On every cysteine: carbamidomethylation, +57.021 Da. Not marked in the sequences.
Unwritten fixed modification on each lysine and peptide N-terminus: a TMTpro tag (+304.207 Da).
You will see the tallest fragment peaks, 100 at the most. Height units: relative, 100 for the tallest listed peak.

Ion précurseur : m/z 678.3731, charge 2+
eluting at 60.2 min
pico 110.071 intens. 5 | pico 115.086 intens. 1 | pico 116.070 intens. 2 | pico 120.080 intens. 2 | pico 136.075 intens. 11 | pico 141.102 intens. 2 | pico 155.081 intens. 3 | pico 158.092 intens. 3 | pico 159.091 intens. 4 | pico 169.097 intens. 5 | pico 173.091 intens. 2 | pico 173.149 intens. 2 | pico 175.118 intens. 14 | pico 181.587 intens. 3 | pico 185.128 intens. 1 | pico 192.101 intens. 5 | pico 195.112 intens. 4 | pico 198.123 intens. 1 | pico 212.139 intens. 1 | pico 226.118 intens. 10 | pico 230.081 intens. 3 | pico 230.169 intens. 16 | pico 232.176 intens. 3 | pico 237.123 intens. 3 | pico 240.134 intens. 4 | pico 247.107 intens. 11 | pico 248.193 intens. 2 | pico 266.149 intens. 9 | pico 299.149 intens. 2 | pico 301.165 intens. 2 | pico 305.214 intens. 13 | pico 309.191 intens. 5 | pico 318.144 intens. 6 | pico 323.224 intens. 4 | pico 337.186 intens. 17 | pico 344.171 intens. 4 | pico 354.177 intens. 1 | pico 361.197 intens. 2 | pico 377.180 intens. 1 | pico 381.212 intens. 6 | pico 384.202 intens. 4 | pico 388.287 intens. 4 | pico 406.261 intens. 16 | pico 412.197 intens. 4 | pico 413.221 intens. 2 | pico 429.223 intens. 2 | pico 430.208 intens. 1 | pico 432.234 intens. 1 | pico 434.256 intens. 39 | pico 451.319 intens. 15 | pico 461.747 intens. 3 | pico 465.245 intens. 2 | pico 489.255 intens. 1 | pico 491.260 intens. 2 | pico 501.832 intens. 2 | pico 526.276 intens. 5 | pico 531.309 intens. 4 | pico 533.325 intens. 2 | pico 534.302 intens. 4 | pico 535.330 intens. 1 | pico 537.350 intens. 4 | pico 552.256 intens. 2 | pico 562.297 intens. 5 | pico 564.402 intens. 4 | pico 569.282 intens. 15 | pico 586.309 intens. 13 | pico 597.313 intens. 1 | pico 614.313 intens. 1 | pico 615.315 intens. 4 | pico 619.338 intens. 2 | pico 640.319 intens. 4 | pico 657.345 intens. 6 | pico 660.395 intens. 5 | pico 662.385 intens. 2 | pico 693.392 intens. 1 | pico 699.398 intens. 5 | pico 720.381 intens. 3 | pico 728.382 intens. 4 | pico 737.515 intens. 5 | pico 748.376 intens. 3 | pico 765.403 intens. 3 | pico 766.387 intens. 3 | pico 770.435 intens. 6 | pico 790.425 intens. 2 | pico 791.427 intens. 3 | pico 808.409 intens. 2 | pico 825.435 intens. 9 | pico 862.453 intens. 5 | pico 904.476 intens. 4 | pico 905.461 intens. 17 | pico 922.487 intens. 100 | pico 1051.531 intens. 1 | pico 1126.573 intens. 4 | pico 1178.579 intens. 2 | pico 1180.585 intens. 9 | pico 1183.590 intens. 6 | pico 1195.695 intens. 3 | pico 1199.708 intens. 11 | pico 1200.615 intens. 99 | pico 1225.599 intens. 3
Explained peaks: {"y1": 175.12, "y2": 361.20, "y3": 432.23, "y4": 489.26, "y5": 586.31, "y6": 657.35, "y7": 728.38, "y8": 825.44, "y8(2+)": 413.22, "y9": 922.49, "y9(2+)": 461.75, "b1": 434.26, "b2": 531.31, "b4": 699.40, "b5": 770.44, "y1-NH3": 158.09, "y2-NH3": 344.17, "y5-NH3": 569.28, "y6-NH3": 640.32, "y8-NH3": 808.41, "y9-NH3": 905.46, "a1": 406.26, "int APG": 226.12, "int PAA": 240.13, "int PPA": 266.15, "int PPAA": 337.19, "int PGAW": 412.20, "int PAAPGA": 465.25, "int PPAAPG": 491.26, "imm(W)": 159.09, "tag ion": 305.21}
Best hit: EPPAAPGAWR (near certain)
Modified residues: only the fixed ones
Chemical formula: C56[13C]7H95N15[15N]2O16
Calculated monoisotopic mass: 1354.7318 Da
Share of listed intensity explained: 48%
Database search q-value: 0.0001
Species: Mus musculus
Order taken from the database: none

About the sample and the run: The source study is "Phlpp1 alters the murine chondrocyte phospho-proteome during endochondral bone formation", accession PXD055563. The sample was obtained from Mus musculus. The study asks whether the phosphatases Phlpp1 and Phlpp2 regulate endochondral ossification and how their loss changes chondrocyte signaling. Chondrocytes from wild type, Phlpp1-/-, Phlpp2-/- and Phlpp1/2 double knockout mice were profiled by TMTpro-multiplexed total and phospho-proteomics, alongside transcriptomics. The proteins had been digested by trypsin. Which instrument? Orbitrap Fusion Lumos.